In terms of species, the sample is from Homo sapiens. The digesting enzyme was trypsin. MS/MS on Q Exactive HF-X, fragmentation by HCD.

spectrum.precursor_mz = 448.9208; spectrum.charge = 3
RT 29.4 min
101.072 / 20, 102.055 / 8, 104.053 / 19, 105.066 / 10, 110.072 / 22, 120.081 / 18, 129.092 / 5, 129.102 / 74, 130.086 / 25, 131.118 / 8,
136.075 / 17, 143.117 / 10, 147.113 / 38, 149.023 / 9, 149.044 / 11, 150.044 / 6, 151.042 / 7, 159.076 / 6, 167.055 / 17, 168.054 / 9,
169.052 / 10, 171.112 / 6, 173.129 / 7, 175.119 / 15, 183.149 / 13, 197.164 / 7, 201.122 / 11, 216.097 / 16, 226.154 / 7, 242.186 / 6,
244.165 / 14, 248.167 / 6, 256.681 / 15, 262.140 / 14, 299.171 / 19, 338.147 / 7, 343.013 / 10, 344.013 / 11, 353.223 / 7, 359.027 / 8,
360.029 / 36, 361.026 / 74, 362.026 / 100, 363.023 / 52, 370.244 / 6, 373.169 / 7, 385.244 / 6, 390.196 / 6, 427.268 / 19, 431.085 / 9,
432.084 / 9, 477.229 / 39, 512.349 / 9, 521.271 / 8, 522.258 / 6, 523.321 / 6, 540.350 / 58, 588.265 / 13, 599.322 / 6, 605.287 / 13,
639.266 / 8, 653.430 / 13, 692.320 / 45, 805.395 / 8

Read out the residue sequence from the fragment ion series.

The precursor is at m/z 448.9208, its charge is 3+, and its neutral mass is 1343.741 Da.

y ladder, read from the C-terminal end, beginning with water plus a proton (19.018):
y1 147.113: +128.095 = K
y2 262.140: +115.027 = D
y3 390.196: +128.056 = Q
y4 477.229: +87.033 = S
y5 605.287: +128.058 = Q
y6 692.320: +87.033 = S
y7 805.395: +113.075 = L/I
How far from the last y ion to MH+? 539.35 = a gap, not read here

From a start of one proton (1.007), the b ions read from the N-terminal end:
b2 242.186: +241.179 = a gap consistent with K + L/I
b3 370.244: +128.058 = Q
b4 427.268: +57.024 = G
b5 540.350: +113.082 = L/I
b6 653.430: +113.080 = L/I

Combined: <gap 241.179>QGLLSQSQDK. These steps give only the mass of each gap. I and L are not distinguished.

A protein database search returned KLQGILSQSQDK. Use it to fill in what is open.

241.179: KL, 241.179 by calculation
Its calculated mass is 1343.741 Da, and the precursor gives 1343.741.

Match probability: 99%
Annotation:
immonium Q	101.072
y1-H2O	129.102
y1-NH3	130.086
y1	147.113
b2	242.186
y2	262.140
int. LQG	299.171
y6-NH3 2+	338.147
b3	370.244
y3-NH3	373.169
y3	390.196
b4	427.268
y4	477.229
b5-NH3	523.321
b5	540.350
y5-NH3	588.265
y5	605.287
b6	653.430
y6	692.320
y7	805.395